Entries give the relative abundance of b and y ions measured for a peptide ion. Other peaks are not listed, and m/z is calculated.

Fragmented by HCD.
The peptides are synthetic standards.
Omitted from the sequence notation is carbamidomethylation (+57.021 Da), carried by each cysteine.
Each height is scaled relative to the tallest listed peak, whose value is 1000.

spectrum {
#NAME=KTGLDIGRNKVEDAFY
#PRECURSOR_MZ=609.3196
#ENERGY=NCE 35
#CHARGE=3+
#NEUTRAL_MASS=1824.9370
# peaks
Ion at 182.081, int. 1000 "y1"
Ion at 230.150, int. 91 "b2"
Ion at 287.171, int. 11 "b3"
Ion at 329.150, int. 421 "y2"
Ion at 400.255, int. 34 "b4"
Ion at 478.270, int. 91 "b9(2+)"
Ion at 515.282, int. 239 "b5"
Ion at 542.317, int. 125 "b10(2+)"
Ion at 591.851, int. 114 "b11(2+)"
Ion at 628.366, int. 34 "b6"
Ion at 656.373, int. 261 "b12(2+)"
Ion at 713.886, int. 227 "b13(2+)"
Ion at 749.405, int. 557 "b14(2+)"
Ion at 798.904, int. 34 "y14(2+)"
Ion at 822.939, int. 205 "b15(2+)"
Ion at 849.428, int. 80 "y15(2+)"
Ion at 955.532, int. 68 "b9"
Ion at 1083.627, int. 23 "b10"
}

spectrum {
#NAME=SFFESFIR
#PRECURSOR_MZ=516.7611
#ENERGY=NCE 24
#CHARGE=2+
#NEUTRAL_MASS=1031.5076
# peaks
Ion at 175.119, int. 30 "y1"
Ion at 235.108, int. 370 "b2"
Ion at 288.203, int. 30 "y2"
Ion at 382.176, int. 70 "b3"
Ion at 399.711, int. 140 "y6(2+)"
Ion at 435.271, int. 80 "y3"
Ion at 473.245, int. 40 "y7(2+)"
Ion at 511.219, int. 30 "b4"
Ion at 522.303, int. 290 "y4"
Ion at 651.346, int. 300 "y5"
Ion at 798.414, int. 1000 "y6"
}

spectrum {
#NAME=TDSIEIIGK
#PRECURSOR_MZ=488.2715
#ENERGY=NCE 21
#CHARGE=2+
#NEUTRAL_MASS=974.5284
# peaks
Ion at 147.113, int. 21 "y1"
Ion at 204.134, int. 215 "y2"
Ion at 217.082, int. 785 "b2"
Ion at 304.114, int. 129 "b3"
Ion at 317.218, int. 108 "y3"
Ion at 380.234, int. 32 "y7(2+)"
Ion at 417.198, int. 32 "b4"
Ion at 430.302, int. 86 "y4"
Ion at 546.241, int. 32 "b5"
Ion at 559.345, int. 387 "y5"
Ion at 659.325, int. 54 "b6"
Ion at 672.429, int. 161 "y6"
Ion at 759.461, int. 1000 "y7"
Ion at 772.409, int. 32 "b7"
Ion at 874.488, int. 118 "y8"
}